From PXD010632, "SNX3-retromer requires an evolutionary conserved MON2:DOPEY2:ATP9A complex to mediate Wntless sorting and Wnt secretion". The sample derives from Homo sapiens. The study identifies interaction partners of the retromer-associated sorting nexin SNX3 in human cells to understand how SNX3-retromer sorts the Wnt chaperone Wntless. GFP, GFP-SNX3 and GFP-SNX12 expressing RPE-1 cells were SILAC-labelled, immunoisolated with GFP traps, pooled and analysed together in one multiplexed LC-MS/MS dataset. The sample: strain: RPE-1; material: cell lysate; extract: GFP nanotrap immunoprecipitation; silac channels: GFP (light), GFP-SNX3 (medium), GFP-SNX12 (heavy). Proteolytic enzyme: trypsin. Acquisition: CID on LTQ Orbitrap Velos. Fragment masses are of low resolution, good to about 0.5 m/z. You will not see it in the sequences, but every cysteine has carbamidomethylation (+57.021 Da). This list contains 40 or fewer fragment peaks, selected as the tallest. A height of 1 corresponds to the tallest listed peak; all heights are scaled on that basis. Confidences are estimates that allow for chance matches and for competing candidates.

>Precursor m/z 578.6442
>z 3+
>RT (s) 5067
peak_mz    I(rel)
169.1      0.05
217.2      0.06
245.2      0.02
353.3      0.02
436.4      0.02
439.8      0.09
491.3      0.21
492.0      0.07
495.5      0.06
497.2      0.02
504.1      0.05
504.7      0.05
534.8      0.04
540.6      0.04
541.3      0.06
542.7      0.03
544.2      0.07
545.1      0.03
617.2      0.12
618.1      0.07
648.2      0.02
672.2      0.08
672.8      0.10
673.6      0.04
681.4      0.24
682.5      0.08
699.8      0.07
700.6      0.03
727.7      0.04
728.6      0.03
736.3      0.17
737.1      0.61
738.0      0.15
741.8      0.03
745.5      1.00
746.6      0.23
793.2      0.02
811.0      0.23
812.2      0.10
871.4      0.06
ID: LMQQLLESDK(+4)YAER(+6) - 0.99
Modifications: a SILAC label on K10 and a heavy SILAC label on R14 | Explained intensity: 43% | Backbone bonds with an ion: 6 of 13 | Source protein: Stalled ribosome sensor GCN1 (GCN1, Q92616) | Protein's organism: Homo sapiens | Precursor neutral mass: 1732.911 Da | Order not fixed by the main ion series: L5-E7, S8-K10, Y11-R14
Assigned peaks:
544.2: y(4)
439.8: y(7)^2
617.2: y(10)^2
681.4: y(11)^2
745.5: y(12)^2
811.0: y(13)^2
245.2: b(2)
217.2: a(2)
672.8: y(11)-17^2 or y(11)-18^2
545.1: y(4) M+1